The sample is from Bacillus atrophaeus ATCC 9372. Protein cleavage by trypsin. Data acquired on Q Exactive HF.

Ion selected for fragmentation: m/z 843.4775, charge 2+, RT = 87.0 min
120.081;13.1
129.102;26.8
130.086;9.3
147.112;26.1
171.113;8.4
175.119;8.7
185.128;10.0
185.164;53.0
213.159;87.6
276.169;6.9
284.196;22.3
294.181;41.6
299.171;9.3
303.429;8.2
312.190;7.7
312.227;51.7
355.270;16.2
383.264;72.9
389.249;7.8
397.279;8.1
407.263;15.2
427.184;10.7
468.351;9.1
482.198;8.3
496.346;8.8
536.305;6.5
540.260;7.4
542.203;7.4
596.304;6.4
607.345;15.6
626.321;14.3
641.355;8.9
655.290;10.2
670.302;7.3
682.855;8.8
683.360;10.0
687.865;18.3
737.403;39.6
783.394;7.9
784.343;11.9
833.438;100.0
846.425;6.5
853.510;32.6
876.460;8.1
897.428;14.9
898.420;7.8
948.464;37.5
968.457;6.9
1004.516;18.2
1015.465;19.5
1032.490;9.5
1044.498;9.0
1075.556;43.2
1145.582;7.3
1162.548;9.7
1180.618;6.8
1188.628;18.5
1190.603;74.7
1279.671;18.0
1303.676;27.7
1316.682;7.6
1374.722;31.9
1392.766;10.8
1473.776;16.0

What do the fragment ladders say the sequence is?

The precursor at m/z 843.4775 with charge 2+ has a neutral mass of 1684.940 Da.

From the C-terminus, the y series, with water plus one proton (19.018) as its origin:
y1 147.112: +128.094 = K
y2 294.181: +147.069 = F
y3 407.263: +113.082 = L/I
y4 536.305: +129.042 = E
y5 607.345: +71.040 = A
y7 833.438: +226.093 = a gap, perhaps E + P
y8 948.464: +115.026 = D
y10 1190.603: +242.139 = a gap, perhaps E + L/I, or K + N
y11 1303.676: +113.073 = L/I
y12 1374.722: +71.046 = A
y13 1473.776: +99.054 = V
Difference between MH+ and the last y ion: 212.17 = a gap, perhaps L/I + V

Start at 1.007 (a proton) and follow the b series from the N-terminus:
b2 213.159: +212.152 = a gap, perhaps L/I + V
b3 312.227: +99.068 = V
b4 383.264: +71.037 = A
b5 496.346: +113.082 = L/I
b? 853.510: +357.164 = residues left unassigned
b? 1392.766: +539.256 = residues left unassigned
Between the last b ion and the whole peptide (MH+ - H2O): 275.17 = a gap, perhaps F + K

These steps get as far as (212.152 Da)VAL(242.139 Da)D(226.093 Da)AELFK, leaving the gaps open. L stands for leucine or isoleucine, which have the same mass.

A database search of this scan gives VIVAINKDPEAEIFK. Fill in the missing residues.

212.152: VI, 212.152 by calculation
242.139: NK, 242.138 by calculation
226.093: PE, 226.095 by calculation
The peptide's calculated mass is 1684.940 Da.

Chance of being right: 99%
Annotated peaks: y7 833.438 | b2 213.159 | y10 1190.603 | b4 383.264 | a2 185.164 | b3 312.227 | y2 294.181 | y13^2 737.403 | y8 948.464 | b8 853.510 | y12 1374.722 | y11 1303.676 | y1-H2O 129.102 | y1 147.112 | internal-IVA 284.196 | y12^2 687.865 | a4 355.270 | y13 1473.776 | y5 607.345 | y3 407.263 | imm(F) 120.081 | b13 1392.766 | internal-PEAE 427.184 | internal-AI 185.128 | internal-AIN 299.171 | y1-NH3 130.086 | a5 468.351 | b5 496.346 | internal-VA 171.113 | internal-IVAI 397.279 | internal-PEAEI 540.260 | y2-H2O 276.169 | y4 536.305
Further peaks fit a co-eluting peptide: AAGGNQLAQMQLDTLR, charge 2, m/z 843.93; its peaks: y1 175.119 | y3 389.249 | y7 876.460 | y8 1004.516 | y9 1075.556